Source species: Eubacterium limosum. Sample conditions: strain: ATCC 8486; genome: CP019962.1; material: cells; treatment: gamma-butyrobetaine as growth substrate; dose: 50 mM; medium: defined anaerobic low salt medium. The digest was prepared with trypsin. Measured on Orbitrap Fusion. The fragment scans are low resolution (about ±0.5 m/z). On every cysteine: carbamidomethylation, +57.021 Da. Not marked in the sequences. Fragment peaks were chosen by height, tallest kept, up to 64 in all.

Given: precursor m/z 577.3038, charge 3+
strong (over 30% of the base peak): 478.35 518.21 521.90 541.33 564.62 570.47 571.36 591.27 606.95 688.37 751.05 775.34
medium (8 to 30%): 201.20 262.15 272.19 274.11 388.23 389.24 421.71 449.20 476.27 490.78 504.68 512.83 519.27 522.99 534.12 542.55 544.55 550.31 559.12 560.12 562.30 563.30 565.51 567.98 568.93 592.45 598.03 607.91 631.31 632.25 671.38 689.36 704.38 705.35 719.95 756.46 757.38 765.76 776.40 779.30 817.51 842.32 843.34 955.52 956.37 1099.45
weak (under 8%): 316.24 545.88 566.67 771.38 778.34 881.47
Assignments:
274.11: y2
389.24: y3
518.21: y4
631.31: y5
316.24: y5(2+)
688.37: y6
775.34: y7
388.23: y7(2+)
544.55: y10(2+)
201.20: b2
771.38: b7
842.32: b8
421.71: b8(2+)
955.52: b9
478.35: b9(2+)
521.90: b10(2+)
1099.45: b11
550.31: b11(2+)
606.95: b12(2+)
778.34: b15(2+)
756.46: y14-H2O(2+)
512.83: b10-H2O(2+)
541.33: b11-H2O(2+)
598.03: b12-H2O(2+)
719.95: b14-H2O(2+)
671.38: b13(2+) or y6-NH3
519.27: y4 M+1
689.36: y6 M+1
776.40: y7 M+1
843.34: b8 M+1
Ranking:
1) ISIEEAQALSGIEDVR	very strong, 99%
Monoisotopic mass: 1728.8894 Da | Precursor mass error: +0.1 ppm | Share of listed intensity explained: 54% | Bonds covered: 11 of 15 | Neutral mass: 1728.890 Da